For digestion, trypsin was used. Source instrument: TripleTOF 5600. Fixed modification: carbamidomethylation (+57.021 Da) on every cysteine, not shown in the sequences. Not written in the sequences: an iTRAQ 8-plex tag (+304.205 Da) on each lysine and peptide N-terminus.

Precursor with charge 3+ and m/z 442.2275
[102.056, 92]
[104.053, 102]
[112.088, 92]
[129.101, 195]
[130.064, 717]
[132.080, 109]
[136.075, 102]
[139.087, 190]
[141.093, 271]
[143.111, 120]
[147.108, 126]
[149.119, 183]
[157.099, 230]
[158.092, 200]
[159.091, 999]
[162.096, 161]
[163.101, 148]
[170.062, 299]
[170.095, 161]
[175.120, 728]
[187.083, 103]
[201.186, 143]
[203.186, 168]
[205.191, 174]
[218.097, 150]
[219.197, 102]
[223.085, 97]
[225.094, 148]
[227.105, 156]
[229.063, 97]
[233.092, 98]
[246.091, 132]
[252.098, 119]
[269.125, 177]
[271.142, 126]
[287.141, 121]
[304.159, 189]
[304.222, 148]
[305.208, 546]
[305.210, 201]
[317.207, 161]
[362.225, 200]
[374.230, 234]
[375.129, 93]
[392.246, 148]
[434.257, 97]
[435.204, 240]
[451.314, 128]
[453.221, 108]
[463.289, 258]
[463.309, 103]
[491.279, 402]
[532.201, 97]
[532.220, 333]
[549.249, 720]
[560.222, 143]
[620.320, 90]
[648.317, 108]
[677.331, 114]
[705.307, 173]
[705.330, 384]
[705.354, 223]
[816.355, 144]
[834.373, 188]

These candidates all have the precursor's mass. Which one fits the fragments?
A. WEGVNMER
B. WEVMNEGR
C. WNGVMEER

Final answer: A, WEGVNMER. b and y ions matched to peaks: 7 for A, 3 for B and 3 for C.

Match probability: 0.99
Assigned peaks:
159.09,Imm-W
175.12,y1
549.25,y4
705.33,y6
532.22,y4-NH3
435.20,y3
158.09,y1-NH3
304.16,y2
834.37,y7
271.14,int. GVN
287.14,y2-NH3
648.32,y5
104.05,Imm-M
102.06,Imm-E
112.09,Imm-R-NH3